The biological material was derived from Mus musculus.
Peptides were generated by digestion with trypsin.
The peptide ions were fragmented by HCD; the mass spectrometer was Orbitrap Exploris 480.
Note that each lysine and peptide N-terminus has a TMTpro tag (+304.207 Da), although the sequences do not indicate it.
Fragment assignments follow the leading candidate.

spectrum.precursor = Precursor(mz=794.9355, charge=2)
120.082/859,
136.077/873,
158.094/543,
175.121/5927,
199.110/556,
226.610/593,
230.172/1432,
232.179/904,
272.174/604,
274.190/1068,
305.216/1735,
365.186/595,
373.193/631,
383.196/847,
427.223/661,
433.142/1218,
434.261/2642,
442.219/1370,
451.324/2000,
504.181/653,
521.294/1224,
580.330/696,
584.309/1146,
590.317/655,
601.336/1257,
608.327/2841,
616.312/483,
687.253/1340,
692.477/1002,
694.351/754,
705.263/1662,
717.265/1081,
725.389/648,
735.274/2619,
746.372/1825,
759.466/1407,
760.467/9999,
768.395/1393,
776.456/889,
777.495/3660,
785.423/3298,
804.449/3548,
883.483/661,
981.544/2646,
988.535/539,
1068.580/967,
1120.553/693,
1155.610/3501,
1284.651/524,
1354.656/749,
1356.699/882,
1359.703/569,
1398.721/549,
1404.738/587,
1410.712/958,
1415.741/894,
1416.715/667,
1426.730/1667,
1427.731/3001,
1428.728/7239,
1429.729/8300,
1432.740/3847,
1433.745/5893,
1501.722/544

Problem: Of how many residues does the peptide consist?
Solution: A total of 12 residues.

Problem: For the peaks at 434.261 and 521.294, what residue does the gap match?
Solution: Delta = 87.033; match: serine (S) (residue mass 87.032).

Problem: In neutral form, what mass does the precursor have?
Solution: From (m/z − 1.00728) × 2 we get 1587.856 Da.

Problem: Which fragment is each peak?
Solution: y1 175.121, y5 601.336, y7 785.423, y9 981.544, y10 1068.580, y11 1155.610, b1 434.261, b2 521.294, b3 608.327, b5 804.449, b7 988.535, y1-NH3 158.094, y5-NH3 584.309, y7-NH3 768.395, b3-H2O 590.317, a3 580.330, a5 776.456, int PSPT 383.196, int PTLD 427.223, tag ion 305.216

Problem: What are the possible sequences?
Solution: ESSPVPSPTLDR
Confidence: 0.99
Lower-ranked matches: nothing close

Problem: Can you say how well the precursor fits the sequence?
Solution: The theoretical m/z is 794.9287, which gives an error of +8.5 ppm.

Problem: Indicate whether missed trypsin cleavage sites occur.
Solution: No missed sites.

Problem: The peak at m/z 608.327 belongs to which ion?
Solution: The identity of the m/z 608.327 peak is b3: the first 3 residues (ESS), charge 1+.

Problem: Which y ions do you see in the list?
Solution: y1, y5, y7, y9, y10 and y11.